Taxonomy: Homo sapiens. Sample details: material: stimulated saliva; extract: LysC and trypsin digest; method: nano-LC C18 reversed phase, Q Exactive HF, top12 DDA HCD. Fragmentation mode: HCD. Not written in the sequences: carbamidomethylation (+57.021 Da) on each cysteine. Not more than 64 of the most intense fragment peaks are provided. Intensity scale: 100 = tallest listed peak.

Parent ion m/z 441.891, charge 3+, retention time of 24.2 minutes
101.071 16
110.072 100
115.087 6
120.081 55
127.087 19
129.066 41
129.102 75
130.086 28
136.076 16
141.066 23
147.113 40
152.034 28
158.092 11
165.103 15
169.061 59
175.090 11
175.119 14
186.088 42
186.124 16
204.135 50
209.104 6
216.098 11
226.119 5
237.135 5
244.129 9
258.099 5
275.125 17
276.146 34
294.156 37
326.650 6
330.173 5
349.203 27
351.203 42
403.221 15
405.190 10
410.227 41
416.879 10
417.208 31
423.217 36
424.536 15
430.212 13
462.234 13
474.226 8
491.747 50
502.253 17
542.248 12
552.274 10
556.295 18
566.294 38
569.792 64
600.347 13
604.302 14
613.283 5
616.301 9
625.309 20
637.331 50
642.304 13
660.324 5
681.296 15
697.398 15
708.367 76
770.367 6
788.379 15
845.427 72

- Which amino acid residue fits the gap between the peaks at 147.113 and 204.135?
  The gap comes to 57.022. The residue that fits is glycine (G), residue mass 57.021.

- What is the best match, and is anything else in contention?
  GQGVHHAASQFGK 0.99

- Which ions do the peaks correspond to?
  101.071 is Imm-Q | 110.072 is Imm-H | 120.081 is Imm-F | 129.102 is y1-H2O | 130.086 is y1-NH3 | 147.113 is y1 | 158.092 is a2 | 169.061 is b2-NH3 | 186.088 is b2 | 186.124 is y2-H2O | 204.135 is y2 | 209.104 is internal HA | 216.098 is internal SQ | 237.135 is internal VH | 275.125 is internal HH | 294.156 is internal GVH | 351.203 is y3 | 423.217 is y8++ | 462.234 is y4-NH3 | 491.747 is y9++ | 566.294 is y5 | 569.792 is y11++ | 616.301 is b6 | 625.309 is y12-NH3++ | 637.331 is y6 | 708.367 is y7 | 845.427 is y8